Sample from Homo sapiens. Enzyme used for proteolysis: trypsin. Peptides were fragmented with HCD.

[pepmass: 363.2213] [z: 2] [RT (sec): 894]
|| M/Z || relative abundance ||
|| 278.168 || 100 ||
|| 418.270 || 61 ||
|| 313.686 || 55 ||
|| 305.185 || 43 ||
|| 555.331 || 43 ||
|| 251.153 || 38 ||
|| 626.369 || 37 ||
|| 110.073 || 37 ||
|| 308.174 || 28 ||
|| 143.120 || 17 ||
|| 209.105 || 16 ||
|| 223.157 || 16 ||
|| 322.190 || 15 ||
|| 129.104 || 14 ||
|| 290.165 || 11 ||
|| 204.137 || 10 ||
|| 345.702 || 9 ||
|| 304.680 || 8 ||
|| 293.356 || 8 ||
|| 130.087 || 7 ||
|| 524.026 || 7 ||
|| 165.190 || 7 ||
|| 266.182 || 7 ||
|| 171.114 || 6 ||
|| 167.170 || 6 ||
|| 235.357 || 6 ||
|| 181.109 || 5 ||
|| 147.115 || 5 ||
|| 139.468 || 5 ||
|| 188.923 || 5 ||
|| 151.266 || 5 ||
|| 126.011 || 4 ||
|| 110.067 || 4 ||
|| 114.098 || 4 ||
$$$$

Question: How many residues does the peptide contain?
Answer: It has 7 residues.

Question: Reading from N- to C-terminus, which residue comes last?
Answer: Lysine (K)

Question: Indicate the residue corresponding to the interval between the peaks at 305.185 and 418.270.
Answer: Gap 113.085: leucine or isoleucine (L/I), residue mass 113.084.

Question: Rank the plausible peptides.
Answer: VAHLTGK
Match probability: 99%

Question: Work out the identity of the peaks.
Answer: 278.168 y5++ | 418.270 y4 | 313.686 y6++ | 305.185 y3 | 555.331 y5 | 251.153 int(HL) | 626.369 y6 | 110.073 immonium H | 308.174 b3 | 143.120 a2 | 209.105 int(AH) | 223.157 int(HL-CO) | 322.190 int(AHL) | 129.104 y1-H2O | 290.165 b6++ | 204.137 y2 | 304.680 y6-H2O++ | 130.087 y1-NH3 | 171.114 b2 | 181.109 int(AH-CO) | 147.115 y1

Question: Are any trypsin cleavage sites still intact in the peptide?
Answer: No, none.

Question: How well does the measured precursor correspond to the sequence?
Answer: From the calculated m/z, 363.2189, an error of +6.7 ppm follows.